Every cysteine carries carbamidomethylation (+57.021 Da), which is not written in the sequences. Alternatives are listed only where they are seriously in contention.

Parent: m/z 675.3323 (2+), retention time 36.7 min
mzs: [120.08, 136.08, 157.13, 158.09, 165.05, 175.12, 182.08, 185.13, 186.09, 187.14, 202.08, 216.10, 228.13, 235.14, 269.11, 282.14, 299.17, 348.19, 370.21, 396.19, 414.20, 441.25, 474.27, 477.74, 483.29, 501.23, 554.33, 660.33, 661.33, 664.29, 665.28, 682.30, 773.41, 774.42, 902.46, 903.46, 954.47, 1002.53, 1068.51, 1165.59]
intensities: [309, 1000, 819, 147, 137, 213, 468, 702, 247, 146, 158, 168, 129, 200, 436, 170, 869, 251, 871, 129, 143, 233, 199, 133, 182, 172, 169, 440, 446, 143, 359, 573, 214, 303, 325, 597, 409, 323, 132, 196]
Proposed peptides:
#1 AINALANPTTNSY, probable, 90%
Chemical formula: C58H92N16O21
Error: -9.1 ppm
Share of listed intensity explained: 60%
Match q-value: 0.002
Specificity: one end was not made by the enzyme
Residues whose order the peaks leave open: A1-I2, P8-N11
Labelled peaks:
- imm. Y, 136.08
- a2, 157.13
- int NA-CO, 158.09
- y1, 182.08
- b2, 185.13
- int NA, 186.09
- int NS, 202.08
- int TN, 216.10
- int IN, 228.13
- y2, 269.11
- b3-NH3, 282.14
- b3, 299.17
- b4, 370.21
- int NPTT, 414.20
- b5, 483.29
- int PTTNS, 501.23
- b6, 554.33
- y6-H2O, 664.29
- y6-NH3, 665.28
- y6, 682.30

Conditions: Digestion of the proteins employed trypsin. Instrument = Orbitrap Exploris 480; fragmentation = HCD.